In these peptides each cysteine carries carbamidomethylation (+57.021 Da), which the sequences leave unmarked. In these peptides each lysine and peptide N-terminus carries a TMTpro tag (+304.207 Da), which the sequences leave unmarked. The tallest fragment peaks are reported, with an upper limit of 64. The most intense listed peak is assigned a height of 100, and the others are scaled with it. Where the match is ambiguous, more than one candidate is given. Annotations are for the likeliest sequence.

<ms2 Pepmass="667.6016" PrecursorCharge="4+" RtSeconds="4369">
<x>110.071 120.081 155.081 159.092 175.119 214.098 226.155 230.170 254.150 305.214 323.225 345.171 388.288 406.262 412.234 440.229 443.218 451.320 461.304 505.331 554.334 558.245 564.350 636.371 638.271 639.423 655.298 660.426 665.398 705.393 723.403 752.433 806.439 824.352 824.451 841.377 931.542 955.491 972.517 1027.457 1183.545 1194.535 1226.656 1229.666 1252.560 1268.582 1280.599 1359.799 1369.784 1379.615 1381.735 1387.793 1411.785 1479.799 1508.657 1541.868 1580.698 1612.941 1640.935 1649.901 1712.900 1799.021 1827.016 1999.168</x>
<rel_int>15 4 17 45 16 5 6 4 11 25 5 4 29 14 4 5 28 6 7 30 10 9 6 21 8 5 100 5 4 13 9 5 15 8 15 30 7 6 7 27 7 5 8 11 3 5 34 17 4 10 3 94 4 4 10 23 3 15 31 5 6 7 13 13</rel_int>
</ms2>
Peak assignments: imm. H (110.071), internal-PG (155.081), imm. W (159.092), y1 (175.119), internal-PGV (254.150), cleaved tag (305.214), b1 (406.262), internal-PGVW (440.229), y3 (443.218), b2 (505.331), y4 (558.245), internal-MK (564.350), b3 (636.371), y5-NH3 (638.271), y5 (655.298), internal-TMK (665.398), b4-H2O (705.393), b4 (723.403), internal-STMK (752.433), b5-H2O (806.439), y6-NH3 (824.352), b5 (824.451), y6 (841.377), b6 (955.491), y7 (1027.457), y9 (1183.545), y10 (1280.599), a7 (1359.799), b7-H2O (1369.784), b7 (1387.793), b9 (1541.868), a10 (1612.941), b10 (1640.935), y11 (1712.900), a11 (1799.021), b11 (1827.016)
Candidate sequences:
1) TVMSTMKPGVWWPDMHR, 0.99
Share of listed intensity explained: 79%; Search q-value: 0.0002; From protein: Xaa-Pro dipeptidase (Pepd, Q5I0D7); Protein positions: 315-331; Neutral mass: 2666.377 Da

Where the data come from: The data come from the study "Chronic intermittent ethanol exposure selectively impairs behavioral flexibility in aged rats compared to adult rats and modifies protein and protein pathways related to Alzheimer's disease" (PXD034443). Sample species: Rattus norvegicus. Proteins were proteolysed with trypsin. Note that the instrument was Q Exactive HF.